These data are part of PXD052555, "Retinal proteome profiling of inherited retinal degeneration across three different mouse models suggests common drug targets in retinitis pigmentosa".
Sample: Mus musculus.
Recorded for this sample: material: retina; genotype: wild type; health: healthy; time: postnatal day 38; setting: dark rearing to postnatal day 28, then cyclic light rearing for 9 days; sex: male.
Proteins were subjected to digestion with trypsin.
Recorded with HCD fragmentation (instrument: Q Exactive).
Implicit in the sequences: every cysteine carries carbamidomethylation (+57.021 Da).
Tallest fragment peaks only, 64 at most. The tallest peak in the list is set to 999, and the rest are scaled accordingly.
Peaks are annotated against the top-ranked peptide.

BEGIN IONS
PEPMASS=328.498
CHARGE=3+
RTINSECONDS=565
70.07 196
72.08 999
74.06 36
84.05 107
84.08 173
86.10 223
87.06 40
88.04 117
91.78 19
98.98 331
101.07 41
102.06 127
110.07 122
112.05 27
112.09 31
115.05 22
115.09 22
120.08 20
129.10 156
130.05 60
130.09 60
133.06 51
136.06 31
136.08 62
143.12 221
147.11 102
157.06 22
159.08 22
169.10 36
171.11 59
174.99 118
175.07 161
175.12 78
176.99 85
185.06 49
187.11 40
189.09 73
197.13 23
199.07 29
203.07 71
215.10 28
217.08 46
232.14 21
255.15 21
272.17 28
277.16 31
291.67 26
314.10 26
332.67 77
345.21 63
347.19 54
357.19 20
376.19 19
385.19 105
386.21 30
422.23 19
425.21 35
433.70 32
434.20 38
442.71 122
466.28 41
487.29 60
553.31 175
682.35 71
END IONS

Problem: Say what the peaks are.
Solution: 147.11 (y1), 74.06 (y1²⁺), 466.28 (y3), 553.31 (y4), 277.16 (y4²⁺), 682.35 (y5), 385.19 (y6²⁺), 442.71 (y7²⁺), 215.10 (b2), 129.10 (y1-H2O), 130.09 (y1-NH3), 332.67 (y5-H2O²⁺), 376.19 (y6-H2O²⁺), 433.70 (y7-H2O²⁺), 187.11 (a2), 72.08 (immonium V), 84.05 (immonium E-H2O), 84.08 (immonium K-NH3), 88.04 (immonium D), 102.06 (immonium E), 112.09 (immonium R-NH3), 136.08 (immonium Y)

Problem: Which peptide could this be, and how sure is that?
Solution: VDSESYRK - 99%

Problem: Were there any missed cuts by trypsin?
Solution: The number of missed sites is 1: after R7.